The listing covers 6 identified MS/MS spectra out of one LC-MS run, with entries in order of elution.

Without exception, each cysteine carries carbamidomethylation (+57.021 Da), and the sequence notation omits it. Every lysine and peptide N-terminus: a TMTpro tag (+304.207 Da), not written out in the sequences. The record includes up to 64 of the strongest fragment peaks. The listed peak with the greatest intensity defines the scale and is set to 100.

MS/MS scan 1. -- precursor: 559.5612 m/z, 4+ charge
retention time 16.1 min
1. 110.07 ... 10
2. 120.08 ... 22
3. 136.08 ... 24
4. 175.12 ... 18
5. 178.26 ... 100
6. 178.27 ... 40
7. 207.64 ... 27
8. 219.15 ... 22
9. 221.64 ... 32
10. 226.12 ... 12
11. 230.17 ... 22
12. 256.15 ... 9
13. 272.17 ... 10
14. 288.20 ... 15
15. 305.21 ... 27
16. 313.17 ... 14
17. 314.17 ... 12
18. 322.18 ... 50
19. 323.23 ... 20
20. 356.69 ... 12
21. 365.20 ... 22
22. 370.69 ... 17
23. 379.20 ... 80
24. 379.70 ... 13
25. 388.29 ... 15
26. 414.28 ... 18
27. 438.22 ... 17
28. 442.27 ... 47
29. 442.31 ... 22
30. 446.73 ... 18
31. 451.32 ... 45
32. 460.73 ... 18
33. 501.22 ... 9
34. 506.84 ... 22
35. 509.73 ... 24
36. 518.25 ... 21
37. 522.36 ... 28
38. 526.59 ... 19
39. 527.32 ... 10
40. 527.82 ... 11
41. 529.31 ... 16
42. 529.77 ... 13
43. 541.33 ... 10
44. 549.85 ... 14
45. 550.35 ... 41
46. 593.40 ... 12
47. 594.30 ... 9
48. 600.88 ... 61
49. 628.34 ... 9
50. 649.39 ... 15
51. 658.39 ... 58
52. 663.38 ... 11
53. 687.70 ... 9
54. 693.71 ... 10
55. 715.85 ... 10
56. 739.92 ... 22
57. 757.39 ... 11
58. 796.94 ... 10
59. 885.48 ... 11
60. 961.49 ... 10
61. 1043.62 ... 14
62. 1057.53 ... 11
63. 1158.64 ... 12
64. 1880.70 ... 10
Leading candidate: HSNNYDTSEKK (high, 99%)
Modified residues: only the fixed ones
Protein: Inositol polyphosphate 5-phosphatase K (Inpp5k, Q8C5L6)
Fragment assignments:
imm. H 110.07
imm. Y 136.08
b1++ 221.64
b2-H2O++ 256.15
intact tag 305.21
b3-H2O++ 313.17
b3++ 322.18
b4-NH3++ 370.69
b4++ 379.20
a1 414.28
b1 442.27
y2++ 442.31
y1 451.32
b5++ 460.73
y3++ 506.84
b6-NH3++ 509.73
b6++ 518.25
b2 529.31
y4++ 550.35
y5++ 600.88
y6-H2O++ 649.39
y6++ 658.39
y7++ 739.92
b4 757.39
y8++ 796.94

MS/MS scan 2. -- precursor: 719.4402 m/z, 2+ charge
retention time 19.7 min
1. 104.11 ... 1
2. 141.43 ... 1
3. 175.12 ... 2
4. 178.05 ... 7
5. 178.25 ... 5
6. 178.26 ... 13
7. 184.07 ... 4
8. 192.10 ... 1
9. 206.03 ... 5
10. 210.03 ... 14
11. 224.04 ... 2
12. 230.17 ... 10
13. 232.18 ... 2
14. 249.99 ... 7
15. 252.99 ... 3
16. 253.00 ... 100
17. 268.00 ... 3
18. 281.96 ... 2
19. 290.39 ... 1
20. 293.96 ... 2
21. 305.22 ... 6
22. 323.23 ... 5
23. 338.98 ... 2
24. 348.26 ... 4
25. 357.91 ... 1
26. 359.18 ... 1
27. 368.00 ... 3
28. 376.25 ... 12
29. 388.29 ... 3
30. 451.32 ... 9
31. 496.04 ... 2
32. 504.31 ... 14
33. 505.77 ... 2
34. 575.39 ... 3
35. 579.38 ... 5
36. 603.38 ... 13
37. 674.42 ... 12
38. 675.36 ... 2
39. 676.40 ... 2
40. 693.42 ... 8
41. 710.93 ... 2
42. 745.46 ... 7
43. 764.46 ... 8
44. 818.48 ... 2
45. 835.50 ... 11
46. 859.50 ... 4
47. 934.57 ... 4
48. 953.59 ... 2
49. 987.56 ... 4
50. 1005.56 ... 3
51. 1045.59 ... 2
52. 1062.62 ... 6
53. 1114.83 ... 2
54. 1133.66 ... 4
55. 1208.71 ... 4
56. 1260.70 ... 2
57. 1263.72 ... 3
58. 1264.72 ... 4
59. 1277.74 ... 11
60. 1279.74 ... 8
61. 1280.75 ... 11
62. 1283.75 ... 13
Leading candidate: AQVAANQK (high, 99%)
Modified residues: only the fixed ones
Protein: 5-oxoprolinase (Oplah, Q8K010)
Fragment assignments:
intact tag 305.22
a1 348.26
b1 376.25
y1 451.32
b2 504.31
a3 575.39
y2 579.38
b3 603.38
b4 674.42
y3-NH3 676.40
y3 693.42
parent-NH3++ 710.93
b5 745.46
y4 764.46
y5-NH3 818.48
y5 835.50
b6 859.50
y6 934.57
b7 987.56
y7-NH3 1045.59
y7 1062.62

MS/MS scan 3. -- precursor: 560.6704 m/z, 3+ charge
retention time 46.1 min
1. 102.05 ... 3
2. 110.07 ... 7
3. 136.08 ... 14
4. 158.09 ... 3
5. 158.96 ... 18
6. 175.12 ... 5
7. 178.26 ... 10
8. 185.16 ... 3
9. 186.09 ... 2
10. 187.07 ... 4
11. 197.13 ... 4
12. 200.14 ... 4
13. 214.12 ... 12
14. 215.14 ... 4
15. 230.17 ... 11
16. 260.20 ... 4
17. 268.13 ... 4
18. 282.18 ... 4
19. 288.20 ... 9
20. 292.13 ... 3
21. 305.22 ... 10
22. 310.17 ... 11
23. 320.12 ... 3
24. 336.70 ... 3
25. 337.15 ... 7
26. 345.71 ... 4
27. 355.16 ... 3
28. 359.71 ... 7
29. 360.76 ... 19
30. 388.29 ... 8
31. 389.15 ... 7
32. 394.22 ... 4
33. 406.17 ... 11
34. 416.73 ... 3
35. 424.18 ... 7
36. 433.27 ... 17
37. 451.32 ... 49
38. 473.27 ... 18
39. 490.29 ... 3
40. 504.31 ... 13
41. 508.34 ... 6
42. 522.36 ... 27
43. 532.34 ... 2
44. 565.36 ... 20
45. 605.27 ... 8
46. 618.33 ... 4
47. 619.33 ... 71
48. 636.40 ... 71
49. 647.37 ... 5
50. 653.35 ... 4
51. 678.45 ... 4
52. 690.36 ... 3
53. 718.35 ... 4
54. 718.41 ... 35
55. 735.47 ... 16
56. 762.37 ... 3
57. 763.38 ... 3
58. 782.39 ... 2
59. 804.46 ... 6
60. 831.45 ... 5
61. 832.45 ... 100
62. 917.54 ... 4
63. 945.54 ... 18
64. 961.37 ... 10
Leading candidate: QADVNLVNAK (high, 99%)
Modified residues: only the fixed ones
Protein: D-3-phosphoglycerate dehydrogenase (Phgdh, Q61753)
Fragment assignments:
int. NA-CO 158.09
int. NA 186.09
int. AD 187.07
int. VN 214.12
intact tag 305.22
b1 433.27
y1 451.32
b2 504.31
y2 522.36
b3 619.33
y3 636.40
b4 718.41
y4 735.47
a5 804.46
b5 832.45
a6 917.54
b6 945.54

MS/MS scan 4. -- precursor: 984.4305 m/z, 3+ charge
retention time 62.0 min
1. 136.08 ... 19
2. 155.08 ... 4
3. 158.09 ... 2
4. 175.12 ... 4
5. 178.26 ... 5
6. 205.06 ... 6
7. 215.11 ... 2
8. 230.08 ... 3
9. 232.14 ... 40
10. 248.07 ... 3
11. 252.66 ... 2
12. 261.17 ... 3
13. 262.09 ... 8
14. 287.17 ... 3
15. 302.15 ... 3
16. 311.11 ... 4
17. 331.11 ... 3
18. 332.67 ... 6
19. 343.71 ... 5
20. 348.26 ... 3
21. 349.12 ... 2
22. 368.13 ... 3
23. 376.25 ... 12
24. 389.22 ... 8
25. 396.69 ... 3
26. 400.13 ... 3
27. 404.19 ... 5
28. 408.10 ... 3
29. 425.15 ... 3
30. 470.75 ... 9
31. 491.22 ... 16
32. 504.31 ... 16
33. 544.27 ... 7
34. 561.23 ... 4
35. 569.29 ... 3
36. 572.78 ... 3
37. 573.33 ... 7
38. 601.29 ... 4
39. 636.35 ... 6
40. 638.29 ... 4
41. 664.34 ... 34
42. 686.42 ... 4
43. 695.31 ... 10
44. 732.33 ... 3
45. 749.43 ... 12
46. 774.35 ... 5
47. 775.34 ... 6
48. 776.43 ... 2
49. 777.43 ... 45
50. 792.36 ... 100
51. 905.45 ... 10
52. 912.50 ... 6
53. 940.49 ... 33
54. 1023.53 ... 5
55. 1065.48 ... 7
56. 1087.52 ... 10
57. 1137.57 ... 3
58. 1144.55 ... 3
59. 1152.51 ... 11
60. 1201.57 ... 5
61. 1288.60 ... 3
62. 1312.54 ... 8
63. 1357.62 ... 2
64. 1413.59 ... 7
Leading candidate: AQCIYM[Oxidation]GGSSYTCSCLPGFSGDGR (high, 99%)
Modified residues: oxidation on M6
Protein: Nidogen-1 (Nid1, P10493)
Fragment assignments:
imm. Y 136.08
int. PG 155.08
y1-NH3 158.09
y1 175.12
int. M[Oxidation]G 205.06
y2-NH3 215.11
y2 232.14
int. CS 248.07
int. TC 262.09
int. PGF 302.15
int. YM[Oxidation] 311.11
int. TCS-H2O 331.11
a1 348.26
int. TCS 349.12
int. YM[Oxidation]G 368.13
b1 376.25
y8++ 396.69
y4 404.19
int. CSC 408.10
int. YTC 425.15
y5 491.22
b2 504.31
int. PGFSGD 561.23
a3 636.35
y6 638.29
b3 664.34
y7 695.31
a4 749.43
y8-H2O 774.35
y8-NH3 775.34
b4 777.43
y8 792.36
y9 905.45
a5 912.50
b5 940.49
b6-CH4SO 1023.53
y10 1065.48
b6 1087.52
b8-CH4SO 1137.57
b7 1144.55
y11 1152.51
b8 1201.57
b9 1288.60
y12 1312.54
b10-H2O 1357.62
y13 1413.59

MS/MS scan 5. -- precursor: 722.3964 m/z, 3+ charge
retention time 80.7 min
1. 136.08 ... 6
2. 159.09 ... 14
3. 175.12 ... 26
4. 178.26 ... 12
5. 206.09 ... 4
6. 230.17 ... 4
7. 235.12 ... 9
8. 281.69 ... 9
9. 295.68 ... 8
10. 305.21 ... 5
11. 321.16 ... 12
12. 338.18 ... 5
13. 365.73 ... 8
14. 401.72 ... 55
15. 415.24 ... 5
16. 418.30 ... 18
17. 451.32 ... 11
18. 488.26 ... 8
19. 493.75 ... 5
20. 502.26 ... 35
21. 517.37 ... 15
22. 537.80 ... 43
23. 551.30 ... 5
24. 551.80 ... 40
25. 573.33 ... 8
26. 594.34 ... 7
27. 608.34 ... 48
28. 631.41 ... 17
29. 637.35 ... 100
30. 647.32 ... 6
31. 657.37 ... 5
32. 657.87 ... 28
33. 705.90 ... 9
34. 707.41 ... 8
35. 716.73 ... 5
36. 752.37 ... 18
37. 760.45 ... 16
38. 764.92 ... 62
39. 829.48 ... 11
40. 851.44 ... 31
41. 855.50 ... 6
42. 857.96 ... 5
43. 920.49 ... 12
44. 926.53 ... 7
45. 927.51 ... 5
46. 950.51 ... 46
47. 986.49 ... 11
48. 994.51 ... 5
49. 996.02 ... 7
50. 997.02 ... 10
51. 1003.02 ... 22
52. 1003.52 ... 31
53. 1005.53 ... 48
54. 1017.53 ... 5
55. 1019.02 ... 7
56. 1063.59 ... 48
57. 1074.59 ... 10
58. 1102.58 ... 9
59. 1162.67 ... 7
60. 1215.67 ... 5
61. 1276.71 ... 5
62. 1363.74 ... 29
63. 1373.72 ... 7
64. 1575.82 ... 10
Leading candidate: REPDSNVIVVDWLYR (high, 99%)
Modified residues: only the fixed ones
Protein: Lipoprotein lipase (Lpl, P11152)
Fragment assignments:
imm. Y 136.08
imm. W 159.09
y1 175.12
b2++ 295.68
intact tag 305.21
y2-NH3 321.16
y2 338.18
b4++ 401.72
b6-NH3++ 493.75
b6++ 502.26
b7++ 551.80
b2-NH3 573.33
b8++ 608.34
y4 637.35
b9++ 657.87
b10++ 707.41
parent-NH3+++ 716.73
y5 752.37
b11++ 764.92
y6 851.44
b12++ 857.96
y7 950.51
b6-NH3 986.49
b6 1003.52
y8 1063.59
a7 1074.59
b7 1102.58
y9 1162.67
b8 1215.67
y10 1276.71
y11 1363.74
y13 1575.82
Further peaks fit a co-eluting peptide: LVNECLAEELPHIHAFEQK, charge 4, m/z 722.15; its peaks: y1 451.32, b2 517.37, b3 631.41, b4 760.45, y4 855.50, b5 920.49, y5 926.53

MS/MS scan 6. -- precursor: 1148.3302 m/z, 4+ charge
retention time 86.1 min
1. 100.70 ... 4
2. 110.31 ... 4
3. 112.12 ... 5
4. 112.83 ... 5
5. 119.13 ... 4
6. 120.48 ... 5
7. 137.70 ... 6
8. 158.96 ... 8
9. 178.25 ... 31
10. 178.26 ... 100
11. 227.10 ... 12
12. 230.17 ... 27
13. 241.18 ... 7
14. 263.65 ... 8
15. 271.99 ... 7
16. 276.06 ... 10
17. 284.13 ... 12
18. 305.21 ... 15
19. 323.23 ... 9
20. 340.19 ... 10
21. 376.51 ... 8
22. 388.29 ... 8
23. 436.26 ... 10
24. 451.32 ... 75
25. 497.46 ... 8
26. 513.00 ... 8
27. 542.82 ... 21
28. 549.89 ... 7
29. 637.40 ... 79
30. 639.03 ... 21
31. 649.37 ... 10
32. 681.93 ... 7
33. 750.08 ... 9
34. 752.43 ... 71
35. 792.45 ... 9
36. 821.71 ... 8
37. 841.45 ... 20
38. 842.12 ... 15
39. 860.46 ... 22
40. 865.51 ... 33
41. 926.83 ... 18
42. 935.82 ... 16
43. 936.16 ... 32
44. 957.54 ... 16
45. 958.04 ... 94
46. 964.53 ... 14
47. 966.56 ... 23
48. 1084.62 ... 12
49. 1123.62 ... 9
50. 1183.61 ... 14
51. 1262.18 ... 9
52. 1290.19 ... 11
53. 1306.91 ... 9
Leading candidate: MKSEPDKADPFSFEGPEIVDCDGCTIDWK (fairly high, 90%)
Modified residues: only the fixed ones
Protein: Nucleosome assembly protein 1-like 4 (Nap1l4, Q78ZA7)
Fragment assignments:
int. EP 227.10
int. DC 276.06
int. ADP 284.13
intact tag 305.21
int. PEI 340.19
b1 436.26
y1 451.32
b4++ 542.82
y2 637.40
b9+++ 639.03
y3 752.43
b14+++ 841.45
b15+++ 860.46
y4 865.51
b17+++ 935.82
b17+++ isotope 936.16
b9++ 958.04
y5 966.56
b4 1084.62
b12++ 1123.62
y7 1183.61
b15++ 1290.19

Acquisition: This sample is of Mus musculus origin. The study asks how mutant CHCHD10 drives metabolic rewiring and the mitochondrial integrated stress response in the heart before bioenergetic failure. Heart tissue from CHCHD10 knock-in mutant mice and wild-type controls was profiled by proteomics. Experimental condition: material: heart. Proteins were subjected to digestion with trypsin. Fragmentation by HCD; spectra measured on Orbitrap Fusion Lumos.